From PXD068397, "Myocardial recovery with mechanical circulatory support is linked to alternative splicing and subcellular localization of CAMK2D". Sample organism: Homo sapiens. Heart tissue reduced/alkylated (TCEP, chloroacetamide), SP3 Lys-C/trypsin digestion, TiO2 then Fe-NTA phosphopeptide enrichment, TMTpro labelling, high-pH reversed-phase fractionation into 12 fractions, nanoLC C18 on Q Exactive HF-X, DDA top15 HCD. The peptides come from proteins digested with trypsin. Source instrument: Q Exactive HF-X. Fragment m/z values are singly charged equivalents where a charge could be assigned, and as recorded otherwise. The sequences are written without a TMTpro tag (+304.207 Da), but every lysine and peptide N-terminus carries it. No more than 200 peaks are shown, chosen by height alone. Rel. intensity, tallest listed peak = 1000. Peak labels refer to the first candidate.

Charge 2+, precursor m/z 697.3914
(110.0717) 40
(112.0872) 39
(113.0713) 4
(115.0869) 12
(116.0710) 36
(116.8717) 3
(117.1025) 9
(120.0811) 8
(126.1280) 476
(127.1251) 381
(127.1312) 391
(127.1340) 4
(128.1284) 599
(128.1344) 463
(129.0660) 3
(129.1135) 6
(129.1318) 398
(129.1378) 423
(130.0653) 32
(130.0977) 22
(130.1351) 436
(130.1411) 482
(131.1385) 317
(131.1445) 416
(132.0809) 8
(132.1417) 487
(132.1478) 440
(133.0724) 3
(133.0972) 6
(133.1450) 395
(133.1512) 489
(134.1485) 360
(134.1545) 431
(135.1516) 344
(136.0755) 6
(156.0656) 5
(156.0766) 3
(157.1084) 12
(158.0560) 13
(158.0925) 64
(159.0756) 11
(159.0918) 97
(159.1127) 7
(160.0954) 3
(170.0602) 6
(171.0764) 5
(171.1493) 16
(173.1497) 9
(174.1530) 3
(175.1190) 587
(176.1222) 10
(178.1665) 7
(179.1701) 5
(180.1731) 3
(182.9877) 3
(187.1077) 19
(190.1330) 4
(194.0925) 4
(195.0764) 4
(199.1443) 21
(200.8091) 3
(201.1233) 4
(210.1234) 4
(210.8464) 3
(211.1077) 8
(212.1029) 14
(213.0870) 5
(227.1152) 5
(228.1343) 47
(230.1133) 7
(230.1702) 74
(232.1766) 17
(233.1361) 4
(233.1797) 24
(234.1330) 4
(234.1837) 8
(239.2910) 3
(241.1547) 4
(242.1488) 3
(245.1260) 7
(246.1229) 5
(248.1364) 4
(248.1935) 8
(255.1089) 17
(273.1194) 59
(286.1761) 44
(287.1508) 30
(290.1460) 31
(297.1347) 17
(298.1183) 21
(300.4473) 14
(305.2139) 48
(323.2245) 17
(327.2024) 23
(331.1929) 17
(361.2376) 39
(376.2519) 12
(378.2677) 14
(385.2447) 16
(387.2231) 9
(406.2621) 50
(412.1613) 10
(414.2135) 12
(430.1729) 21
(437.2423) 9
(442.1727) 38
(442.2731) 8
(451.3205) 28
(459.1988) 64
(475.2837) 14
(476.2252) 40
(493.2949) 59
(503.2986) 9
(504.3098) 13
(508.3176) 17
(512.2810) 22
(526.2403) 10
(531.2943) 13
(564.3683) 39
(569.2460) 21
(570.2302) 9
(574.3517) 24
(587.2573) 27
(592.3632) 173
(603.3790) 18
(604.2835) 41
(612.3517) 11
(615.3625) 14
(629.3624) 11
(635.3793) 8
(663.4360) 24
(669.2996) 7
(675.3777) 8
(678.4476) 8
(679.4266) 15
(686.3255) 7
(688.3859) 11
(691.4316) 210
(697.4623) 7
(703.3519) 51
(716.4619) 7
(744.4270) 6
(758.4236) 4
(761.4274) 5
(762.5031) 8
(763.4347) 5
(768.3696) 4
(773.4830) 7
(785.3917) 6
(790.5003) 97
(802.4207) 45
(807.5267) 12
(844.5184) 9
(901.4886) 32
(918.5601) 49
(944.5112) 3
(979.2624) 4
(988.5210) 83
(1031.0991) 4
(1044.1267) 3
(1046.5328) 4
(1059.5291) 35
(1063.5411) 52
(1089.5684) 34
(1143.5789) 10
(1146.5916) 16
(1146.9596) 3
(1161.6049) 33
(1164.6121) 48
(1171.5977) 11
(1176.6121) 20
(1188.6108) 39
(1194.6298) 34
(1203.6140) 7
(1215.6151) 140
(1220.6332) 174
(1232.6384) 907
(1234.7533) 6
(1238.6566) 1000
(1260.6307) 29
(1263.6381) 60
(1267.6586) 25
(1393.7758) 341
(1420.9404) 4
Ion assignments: 175.12 -> y1 | 290.15 -> y2 | 476.23 -> y3 | 604.28 -> y4 | 703.35 -> y5 | 802.42 -> y6 | 901.49 -> y7 | 988.52 -> y8 | 406.26 -> b1 | 493.29 -> b2 | 592.36 -> b3 | 691.43 -> b4 | 790.50 -> b5 | 918.56 -> b6 | 157.11 -> y1-H2O | 158.09 -> y1-NH3 | 273.12 -> y2-NH3 | 459.20 -> y3-NH3 | 587.26 -> y4-NH3 | 686.33 -> y5-NH3 | 785.39 -> y6-NH3 | 475.28 -> b2-H2O | 574.35 -> b3-H2O | 378.27 -> a1 | 564.37 -> a3 | 663.44 -> a4 | 762.50 -> a5 | 688.39 -> precursor-H2O++ | 1393.78 -> precursor | 286.18 -> int(SVV) | 327.20 -> int(VVQ) | 385.24 -> int(SVVV) | 414.21 -> int(VQW) | 430.17 -> int(QWD) | 112.09 -> R-NH3 immonium | 129.11 -> R immonium | 159.09 -> W immonium | 305.21 -> tag ion | 126.13 -> reporter | 127.13 -> reporter | 127.13 -> reporter | 127.13 -> reporter | 128.13 -> reporter | 128.13 -> reporter | 129.13 -> reporter | 129.14 -> reporter | 130.14 -> reporter | 130.14 -> reporter | 131.14 -> reporter | 131.14 -> reporter | 132.14 -> reporter | 132.15 -> reporter | 133.15 -> reporter | 133.15 -> reporter | 134.15 -> reporter | 134.15 -> reporter | 135.15 -> reporter | 160.10 -> W immonium M+1 | 176.12 -> y1 M+1
Match: TSVVVQWDR, confident
Mods: only the fixed ones
Elemental formula: C56[13C]7H101N15[15N]2O18
Theoretical neutral mass: 1392.7686 Da
Mass error: -0.3 ppm
Share of listed intensity explained: 73%
Bond coverage: 8 of 8
Protein: Myomesin-2 (MYOM2, P54296)
Neutral mass: 1392.768 Da
Residues the ladder does not order: none